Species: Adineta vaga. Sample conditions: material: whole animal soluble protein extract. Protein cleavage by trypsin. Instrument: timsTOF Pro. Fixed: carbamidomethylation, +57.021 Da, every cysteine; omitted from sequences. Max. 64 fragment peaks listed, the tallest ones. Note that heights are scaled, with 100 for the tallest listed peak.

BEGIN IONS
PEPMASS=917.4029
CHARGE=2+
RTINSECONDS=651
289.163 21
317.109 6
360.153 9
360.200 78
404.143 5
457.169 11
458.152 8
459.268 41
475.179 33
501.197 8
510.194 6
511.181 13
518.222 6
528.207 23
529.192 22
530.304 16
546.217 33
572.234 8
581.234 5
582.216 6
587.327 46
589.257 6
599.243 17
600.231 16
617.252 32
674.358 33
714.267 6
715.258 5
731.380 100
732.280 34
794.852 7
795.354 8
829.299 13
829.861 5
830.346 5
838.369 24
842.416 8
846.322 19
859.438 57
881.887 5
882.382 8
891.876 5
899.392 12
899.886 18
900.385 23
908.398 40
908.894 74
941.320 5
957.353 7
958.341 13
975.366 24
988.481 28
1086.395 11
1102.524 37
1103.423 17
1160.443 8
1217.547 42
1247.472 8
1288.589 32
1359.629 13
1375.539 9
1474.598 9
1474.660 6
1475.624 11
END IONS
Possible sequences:
1. GNTTGDANDDQASGAVANR | 0.70
2. GNTTGDADNDQASGAVANR | 0.25
The peaks leave doubt about the order of one residue pair.
Precursor neutral mass: 1832.791 Da
Peaks accounted for (best match): y2 at 289.163, y3 at 360.200, y4 at 459.268, y5 at 530.304, y6 at 587.327, y7 at 674.358, y10 at 988.481, y12 at 1217.547, y13 at 1288.589, b6 at 546.217, b7 at 617.252, b9 at 846.322, b12 at 1160.443, b13 at 1247.472, b15 at 1375.539, b16 at 1474.598, b6-H2O at 528.207, b6-NH3 at 529.192, b7-H2O at 599.243, b7-NH3 at 600.231, b8-NH3 at 714.267, b9-NH3 at 829.299, a6 at 518.222, a7 at 589.257, parent-H2O++ at 908.398, parent-NH3++ at 908.894